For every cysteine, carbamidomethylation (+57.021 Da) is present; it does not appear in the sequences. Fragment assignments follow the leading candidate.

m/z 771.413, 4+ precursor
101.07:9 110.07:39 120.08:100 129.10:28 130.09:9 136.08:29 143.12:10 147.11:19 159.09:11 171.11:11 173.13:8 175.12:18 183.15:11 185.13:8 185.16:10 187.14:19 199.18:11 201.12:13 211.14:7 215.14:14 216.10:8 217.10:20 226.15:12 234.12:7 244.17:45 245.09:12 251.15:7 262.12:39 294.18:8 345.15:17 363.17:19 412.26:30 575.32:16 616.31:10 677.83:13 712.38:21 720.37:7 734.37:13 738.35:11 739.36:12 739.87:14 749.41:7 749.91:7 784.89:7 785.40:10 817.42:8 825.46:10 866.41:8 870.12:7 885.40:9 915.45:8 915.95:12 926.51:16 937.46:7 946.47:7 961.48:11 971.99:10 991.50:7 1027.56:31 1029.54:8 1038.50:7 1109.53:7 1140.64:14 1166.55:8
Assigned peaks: y1 (147.11); y2 (244.17); y4 (412.26); y5 (575.32); y6 (712.38); y7 (825.46); y8 (926.51); y9 (1027.56); y10 (1140.64); y19++ (1029.54); b2 (262.12); b3 (363.17); b17++ (915.45); b18++ (971.99); y1-H2O (129.10); y1-NH3 (130.09); y2-H2O (226.15); b2-NH3 (245.09); b3-H2O (345.15); b14-NH3++ (785.40); a2 (234.12); internal-VA-CO (143.12); internal-VA (171.11); internal-TV-CO (173.13); internal-LA (185.13); internal-TL-CO (187.14); internal-TV (201.12); internal-TL (215.14); internal-NT (216.10); internal-LH (251.15); H immonium (110.07); F immonium (120.08); Y immonium (136.08); b17++ M+1 (915.95)
ID: FNTLAELVHHHSTVADGLITTLHYPAPK, 90%
Modifications: none; Elemental formula: C141H216N38O40; Calculated monoisotopic mass: 3081.6036 Da; Cleavages seen: 13 of 27; From protein: Tyrosine-protein kinase ABL1 (ABL1, P00519); Protein positions: 192-219; Organism: Homo sapiens; Neutral mass: 3081.623 Da

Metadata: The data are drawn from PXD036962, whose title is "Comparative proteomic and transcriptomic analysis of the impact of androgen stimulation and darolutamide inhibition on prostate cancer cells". This sample is of Homo sapiens origin. Sample conditions: strain: VCaP; material: prostate cancer cell line. Protease: trypsin. Fragment spectra were generated by HCD and measured on Q Exactive Plus.